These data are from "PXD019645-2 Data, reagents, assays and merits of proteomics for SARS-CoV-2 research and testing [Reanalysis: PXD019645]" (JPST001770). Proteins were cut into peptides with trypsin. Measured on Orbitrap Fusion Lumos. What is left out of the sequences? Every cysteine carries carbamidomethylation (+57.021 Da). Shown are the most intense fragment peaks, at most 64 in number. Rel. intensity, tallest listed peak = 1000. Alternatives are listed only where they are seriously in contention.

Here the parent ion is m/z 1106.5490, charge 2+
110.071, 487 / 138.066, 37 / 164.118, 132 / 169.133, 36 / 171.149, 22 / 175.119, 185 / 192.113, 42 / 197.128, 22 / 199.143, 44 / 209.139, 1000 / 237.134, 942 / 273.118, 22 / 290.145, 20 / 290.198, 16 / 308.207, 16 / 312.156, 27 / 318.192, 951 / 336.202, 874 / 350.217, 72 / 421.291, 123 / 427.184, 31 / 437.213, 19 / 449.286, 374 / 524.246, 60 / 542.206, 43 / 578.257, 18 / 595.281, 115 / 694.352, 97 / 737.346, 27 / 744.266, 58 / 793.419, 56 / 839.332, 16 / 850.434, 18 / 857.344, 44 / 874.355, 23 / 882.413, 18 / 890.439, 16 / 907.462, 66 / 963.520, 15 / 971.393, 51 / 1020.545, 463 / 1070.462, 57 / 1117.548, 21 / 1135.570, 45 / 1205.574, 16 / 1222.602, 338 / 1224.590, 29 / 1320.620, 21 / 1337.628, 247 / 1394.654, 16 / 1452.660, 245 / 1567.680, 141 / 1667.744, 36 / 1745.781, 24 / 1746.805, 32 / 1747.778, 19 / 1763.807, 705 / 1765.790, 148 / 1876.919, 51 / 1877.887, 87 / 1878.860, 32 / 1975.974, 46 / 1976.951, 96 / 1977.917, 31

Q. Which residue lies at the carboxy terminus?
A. Arginine, symbol R.

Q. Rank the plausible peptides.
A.
1) HVVLPVDDDSDLNVVASFDR: 99%

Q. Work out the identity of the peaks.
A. imm. H = 110.07, PV-CO internal = 169.13, VV-CO internal = 171.15, y1 = 175.12, PV internal = 197.13, VV internal = 199.14, a2 = 209.14, b2 = 237.13, y2-NH3 = 273.12, y2 = 290.15, a3 = 308.21, PVD internal = 312.16, b3-H2O = 318.19, b3 = 336.20, a4 = 421.29, PVDD internal = 427.18, y3 = 437.21, b4 = 449.29, y4 = 524.25, PVDDD internal = 542.21, y5-NH3 = 578.26, y5 = 595.28, y6 = 694.35, y7 = 793.42, y16 2+ = 882.41, y8-NH3 = 890.44, y8 = 907.46, y9 = 1020.55, y10-H2O = 1117.55, y10 = 1135.57, y11-NH3 = 1205.57, y11 = 1222.60, y12 = 1337.63, y13 = 1452.66, y14 = 1567.68, y16-H2O = 1745.78, y16 = 1763.81, y18 = 1975.97

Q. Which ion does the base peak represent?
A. Ion: a2. m/z: 209.139. Corresponds to the first 2 residues (HV), charge 1+, minus CO.